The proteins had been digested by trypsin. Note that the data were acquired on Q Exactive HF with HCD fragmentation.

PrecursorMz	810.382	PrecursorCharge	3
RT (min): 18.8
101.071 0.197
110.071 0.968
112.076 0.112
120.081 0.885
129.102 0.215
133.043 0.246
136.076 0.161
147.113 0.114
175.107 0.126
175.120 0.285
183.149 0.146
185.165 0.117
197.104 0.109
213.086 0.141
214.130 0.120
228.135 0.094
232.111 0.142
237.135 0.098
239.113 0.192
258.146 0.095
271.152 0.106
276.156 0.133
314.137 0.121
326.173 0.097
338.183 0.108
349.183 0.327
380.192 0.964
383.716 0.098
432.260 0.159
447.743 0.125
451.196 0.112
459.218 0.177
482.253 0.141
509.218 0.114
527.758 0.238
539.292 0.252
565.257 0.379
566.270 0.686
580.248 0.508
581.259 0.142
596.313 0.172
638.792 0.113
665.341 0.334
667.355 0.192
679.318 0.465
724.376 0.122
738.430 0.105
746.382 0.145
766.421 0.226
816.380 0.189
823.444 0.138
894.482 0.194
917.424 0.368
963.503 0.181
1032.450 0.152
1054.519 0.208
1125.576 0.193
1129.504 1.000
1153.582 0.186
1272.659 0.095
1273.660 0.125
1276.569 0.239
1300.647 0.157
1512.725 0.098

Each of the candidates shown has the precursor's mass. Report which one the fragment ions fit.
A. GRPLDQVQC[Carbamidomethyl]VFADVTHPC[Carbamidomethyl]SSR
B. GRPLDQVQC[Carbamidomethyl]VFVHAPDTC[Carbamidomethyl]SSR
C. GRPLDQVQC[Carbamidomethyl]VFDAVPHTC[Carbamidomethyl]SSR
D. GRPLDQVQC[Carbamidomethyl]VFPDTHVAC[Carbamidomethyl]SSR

Answer D: GRPLDQVQC[Carbamidomethyl]VFPDTHVAC[Carbamidomethyl]SSR. How many b and y ions match? 18 for A, 18 for B, 18 for C and 25 for D.

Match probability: 0.99
Matched peaks:
m/z 1129.504: y10
m/z 110.071: H immonium
m/z 120.081: F immonium
m/z 580.248: y5
m/z 679.318: y6
m/z 565.257: y10(2+)
m/z 917.424: y8
m/z 349.183: y3
m/z 175.120: y1
m/z 539.292: b5
m/z 133.043: C(cam) immonium
m/z 1276.569: y11
m/z 527.758: b9(2+)
m/z 766.421: b7
m/z 1054.519: b9
m/z 101.071: Q immonium
m/z 894.482: b8
m/z 667.355: b6
m/z 239.113: internal TH
m/z 816.380: y7
m/z 1153.582: b10
m/z 459.218: y8(2+)
m/z 1300.647: b11
m/z 1032.450: y9
m/z 213.086: internal PD
m/z 1273.660: a11 isotope
m/z 447.743: b8(2+)
m/z 314.137: internal PDT
m/z 214.130: b2
m/z 509.218: y4
m/z 638.792: y11(2+)
m/z 451.196: internal PDTH
m/z 197.104: b2-17
m/z 338.183: internal THV
m/z 738.430: a7
m/z 1512.725: b13
m/z 383.716: b7(2+)
m/z 237.135: internal HV
m/z 326.173: internal PLD
m/z 1272.659: a11
m/z 228.135: internal QV